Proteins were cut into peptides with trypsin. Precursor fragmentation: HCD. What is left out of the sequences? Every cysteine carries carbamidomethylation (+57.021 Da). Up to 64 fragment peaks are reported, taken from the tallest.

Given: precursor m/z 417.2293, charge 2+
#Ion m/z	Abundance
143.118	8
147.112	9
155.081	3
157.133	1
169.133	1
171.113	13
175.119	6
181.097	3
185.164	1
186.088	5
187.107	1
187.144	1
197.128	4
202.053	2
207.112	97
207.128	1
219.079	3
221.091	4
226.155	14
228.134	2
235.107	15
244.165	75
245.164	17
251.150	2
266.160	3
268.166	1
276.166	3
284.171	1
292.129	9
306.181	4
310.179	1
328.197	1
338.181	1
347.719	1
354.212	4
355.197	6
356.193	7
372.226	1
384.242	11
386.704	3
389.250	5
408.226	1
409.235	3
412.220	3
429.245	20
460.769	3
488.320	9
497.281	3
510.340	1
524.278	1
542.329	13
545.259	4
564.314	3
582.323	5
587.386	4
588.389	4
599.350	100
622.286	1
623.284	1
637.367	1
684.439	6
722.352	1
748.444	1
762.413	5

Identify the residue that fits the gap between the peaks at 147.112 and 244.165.
The gap is 97.053, which matches proline (P), residue mass 97.053.

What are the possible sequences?
#1 AYGLGQPK | secure, 99%

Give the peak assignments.
mz,ion
147.112,y1
244.165,y2
372.226,y3
429.245,y4
542.329,y5
599.350,y6
762.413,y7
235.107,b2
292.129,b3
226.155,y2-H2O
354.212,y3-H2O
355.197,y3-NH3
412.220,y4-NH3
582.323,y6-NH3
207.112,a2
408.226,parent-H2O++
143.118,GL-CO internal
171.113,GL internal
186.088,GQ internal
221.091,YG internal
228.134,GLG internal
356.193,GLGQ internal
Probable second peptide in the scan: M(ox)PVVITR (2+), giving y1 175.119, y2 276.166, y3 389.250, y4 488.320, y5 587.386, y6 684.439